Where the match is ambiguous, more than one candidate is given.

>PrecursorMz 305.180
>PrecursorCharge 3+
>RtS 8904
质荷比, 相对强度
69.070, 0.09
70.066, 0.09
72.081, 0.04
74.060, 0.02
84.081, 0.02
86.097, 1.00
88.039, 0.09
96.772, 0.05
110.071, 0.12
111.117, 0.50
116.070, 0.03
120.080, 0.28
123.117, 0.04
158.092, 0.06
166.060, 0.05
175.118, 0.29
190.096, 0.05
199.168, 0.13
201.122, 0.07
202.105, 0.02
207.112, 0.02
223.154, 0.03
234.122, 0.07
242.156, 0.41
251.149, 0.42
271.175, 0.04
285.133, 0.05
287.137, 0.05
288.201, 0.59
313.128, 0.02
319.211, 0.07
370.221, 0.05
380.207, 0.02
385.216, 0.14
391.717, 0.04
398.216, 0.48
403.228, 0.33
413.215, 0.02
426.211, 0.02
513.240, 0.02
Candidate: LHFLDLR
Reliability: 0.98
Close rivals: none in contention
Modified residues: none; Matched intensity: 68%; Cleavages seen: 5 of 6; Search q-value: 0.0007; Cleavage: one end was not made by the enzyme; Residues the ladder does not order: L1-H2
Matched peaks:
86.097,L/I immonium
88.039,D immonium
110.071,H immonium
120.080,F immonium
158.092,y1-NH3+
175.118,y1+
223.154,a2+
251.149,b2+
271.175,y2-NH3+
285.133,int HF
288.201,y2+
370.221,a3+
380.207,b3-H2O+
385.216,y3-H2O+
391.717,y6-H2O++
398.216,b3+
403.228,y3+
513.240,int HFLD

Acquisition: The protease used was trypsin. Fragmentation: HCD; instrument: Q Exactive.